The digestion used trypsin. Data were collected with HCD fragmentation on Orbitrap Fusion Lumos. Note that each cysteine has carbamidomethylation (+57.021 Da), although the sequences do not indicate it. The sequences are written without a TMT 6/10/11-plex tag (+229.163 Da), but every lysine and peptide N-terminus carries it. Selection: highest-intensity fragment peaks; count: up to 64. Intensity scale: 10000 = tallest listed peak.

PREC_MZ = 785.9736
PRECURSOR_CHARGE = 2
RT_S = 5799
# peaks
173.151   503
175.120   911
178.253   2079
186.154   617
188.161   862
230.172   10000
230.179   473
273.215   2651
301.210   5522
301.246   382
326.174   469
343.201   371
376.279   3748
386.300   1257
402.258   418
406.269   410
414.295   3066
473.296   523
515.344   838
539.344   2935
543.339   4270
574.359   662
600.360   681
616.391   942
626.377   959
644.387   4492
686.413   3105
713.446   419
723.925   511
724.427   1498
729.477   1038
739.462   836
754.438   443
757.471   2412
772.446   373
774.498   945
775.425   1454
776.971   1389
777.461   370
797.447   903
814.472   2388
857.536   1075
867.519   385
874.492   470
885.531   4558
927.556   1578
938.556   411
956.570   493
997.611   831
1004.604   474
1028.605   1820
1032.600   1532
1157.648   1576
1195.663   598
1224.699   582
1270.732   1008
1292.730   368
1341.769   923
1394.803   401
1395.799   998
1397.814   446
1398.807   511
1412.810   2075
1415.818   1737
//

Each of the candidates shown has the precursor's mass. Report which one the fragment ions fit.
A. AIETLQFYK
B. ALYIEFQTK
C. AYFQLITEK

Best fit: A
Matched b and y ions: 16 for A, 6 for B and 4 for C.

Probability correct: 99%
Fragment ions: intact tag = 230.172, a1 = 273.215, b1 = 301.210, int. TLQ = 343.201, y1 = 376.279, a2 = 386.300, b2 = 414.295, a3 = 515.344, y2 = 539.344, b3 = 543.339, a4 = 616.391, b4-18 = 626.377, b4 = 644.387, y3 = 686.413, a5 = 729.477, b5-18 = 739.462, b5 = 757.471, precursor-18^2 = 776.971, precursor-17^2 = 777.461, y4-17 = 797.447, y4 = 814.472, a6 = 857.536, b6-18 = 867.519, b6 = 885.531, y5 = 927.556, a7 = 1004.604, y6 = 1028.605, b7 = 1032.600, y7 = 1157.648, b8 = 1195.663, y8 = 1270.732